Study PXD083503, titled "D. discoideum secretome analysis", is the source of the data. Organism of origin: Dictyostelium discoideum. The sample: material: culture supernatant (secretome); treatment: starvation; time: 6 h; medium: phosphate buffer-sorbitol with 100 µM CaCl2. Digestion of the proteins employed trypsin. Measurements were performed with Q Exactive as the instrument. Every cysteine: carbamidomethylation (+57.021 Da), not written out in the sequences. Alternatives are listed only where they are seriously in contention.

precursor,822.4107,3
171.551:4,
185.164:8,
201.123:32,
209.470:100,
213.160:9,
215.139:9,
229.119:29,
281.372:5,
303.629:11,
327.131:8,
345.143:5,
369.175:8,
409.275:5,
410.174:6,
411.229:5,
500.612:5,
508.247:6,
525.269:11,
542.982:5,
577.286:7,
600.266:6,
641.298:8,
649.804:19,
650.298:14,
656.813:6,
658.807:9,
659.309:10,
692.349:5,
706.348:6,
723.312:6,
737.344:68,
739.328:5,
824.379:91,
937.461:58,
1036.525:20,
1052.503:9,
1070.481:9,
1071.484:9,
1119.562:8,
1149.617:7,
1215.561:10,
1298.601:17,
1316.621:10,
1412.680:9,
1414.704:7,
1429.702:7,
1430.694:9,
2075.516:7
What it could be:
1. VETDQLTHQYTLVISPDNTYK: very strong, 99%
Mass error: -0.8 ppm
Protein's organism: Dictyostelium discoideum
Neutral mass: 2464.210 Da
Residues whose order the peaks leave open: V1-E2, T3-Q9, P16-D17, T19-K21
Matched peaks:
ion	m/z
y3 +TYK	411.229
y4 +N	525.269
y6 +PD	737.344
y6(2+)	369.175
y7 +S	824.379
y8 +I	937.461
y9 +V	1036.525
y10 +L	1149.617
b2 +VE	229.119
b9	1052.503
b10 +Y	1215.561
b11 +T	1316.621
b11(2+)	658.807
b12 +L	1429.702
y4-NH3	508.247
b11-H2O	1298.601
b11-H2O(2+)	649.804
b11-NH3(2+)	650.298
b12-NH3	1412.680
b12-H2O(2+)	706.348
a2	201.123
int. LV-CO	185.164
int. LV	213.160
int. LT	215.139
int. PDN	327.131
int. TDQ	345.143
b11(2+) isotope	659.309
b12 isotope	1430.694